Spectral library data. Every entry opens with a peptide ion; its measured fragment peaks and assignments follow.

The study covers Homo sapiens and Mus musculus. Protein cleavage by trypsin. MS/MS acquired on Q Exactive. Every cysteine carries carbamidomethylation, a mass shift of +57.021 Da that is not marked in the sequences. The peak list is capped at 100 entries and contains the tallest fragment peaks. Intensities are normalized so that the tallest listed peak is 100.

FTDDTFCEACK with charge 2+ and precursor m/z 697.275
101.071	5	?
103.055	4	?
115.022	4	?
120.081	100	immonium F
129.066	4	?
129.103	23	y1-H2O
130.087	6	y1-NH3
136.076	12	?
147.113	16	y1
160.043	14	?
173.129	5	?
175.119	4	?
176.020	14	?
176.108	57	?
178.054	76	?
186.092	7	?
201.123	5	?
210.026	19	?
217.082	12	int TD
221.128	35	a2
226.020	5	?
231.114	6	b2-H2O
245.217	4	?
249.124	17	b2
260.042	15	?
278.052	17	?
307.144	20	y2
332.109	6	int TDD
378.181	15	y3
507.224	7	y4
591.790	5	?
667.260	21	y5
814.317	21	y6
855.425	7	?
915.366	7	y7
1030.383	15	y8
1031.400	5	?
1145.438	21	y9
1146.418	16	?
1246.459	6	y10
P(correct): 0.99